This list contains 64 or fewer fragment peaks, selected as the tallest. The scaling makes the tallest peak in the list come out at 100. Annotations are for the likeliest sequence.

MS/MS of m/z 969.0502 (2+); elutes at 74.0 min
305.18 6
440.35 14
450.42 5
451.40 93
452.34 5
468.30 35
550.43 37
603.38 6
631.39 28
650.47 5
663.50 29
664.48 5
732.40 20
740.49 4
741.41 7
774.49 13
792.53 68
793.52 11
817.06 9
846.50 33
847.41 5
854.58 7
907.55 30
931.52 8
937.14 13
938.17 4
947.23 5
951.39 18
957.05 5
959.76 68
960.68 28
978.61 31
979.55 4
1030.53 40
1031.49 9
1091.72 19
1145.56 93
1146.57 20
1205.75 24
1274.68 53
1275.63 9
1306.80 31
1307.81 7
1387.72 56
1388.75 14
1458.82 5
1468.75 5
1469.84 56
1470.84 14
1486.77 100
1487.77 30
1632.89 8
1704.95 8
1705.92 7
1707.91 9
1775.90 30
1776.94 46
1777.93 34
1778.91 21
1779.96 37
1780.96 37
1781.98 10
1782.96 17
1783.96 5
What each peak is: a_1 = 440.35; y_1 = 451.40; y_1 M+1 = 452.34; b_1 = 468.30; y_2 = 550.43; b_2 = 631.39; y_3 = 663.50; y_3 M+1 = 664.48; b_3 = 732.40; y_4-H2O = 774.49; y_4 = 792.53; y_4 M+1 = 793.52; b_4 = 846.50; b_4 M+1 = 847.41; y_5 = 907.55; a_5 = 931.52; precursor-H2O^2 = 959.76; y_6 = 978.61; y_6 M+1 = 979.55; b_6 = 1030.53; b_6 M+1 = 1031.49; y_7 = 1091.72; b_7 = 1145.56; b_7 M+1 = 1146.57; y_8 = 1205.75; b_8 = 1274.68; b_8 M+1 = 1275.63; y_9 = 1306.80; y_9 M+1 = 1307.81; b_9 = 1387.72; b_9 M+1 = 1388.75; a_10 = 1458.82; b_10-H2O = 1468.75; y_10 = 1469.84; y_10 M+1 = 1470.84; b_10 = 1486.77; b_10 M+1 = 1487.77
ID: [+304.2071]-YYTNLADELVK[+304.2071] (prob. 99%)
Mods: a TMTpro tag on the N-terminus and a TMTpro tag on K11
Molecular formula: C77[13C]14H143N15[15N]4O26
Monoisotopic mass: 1936.0803 Da
Precursor error: +2.9 ppm
Backbone bonds with an ion: 10 of 10
Precursor neutral mass: 1936.086 Da
Order not shown by the fragments: none

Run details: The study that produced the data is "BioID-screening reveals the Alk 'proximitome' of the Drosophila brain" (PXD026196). The sample derives from Drosophila melanogaster. The enzyme used for digestion was trypsin. The instrument in this experiment was Orbitrap Fusion Lumos; ions were fragmented by CID. Fragment tolerance: 0.5 m/z.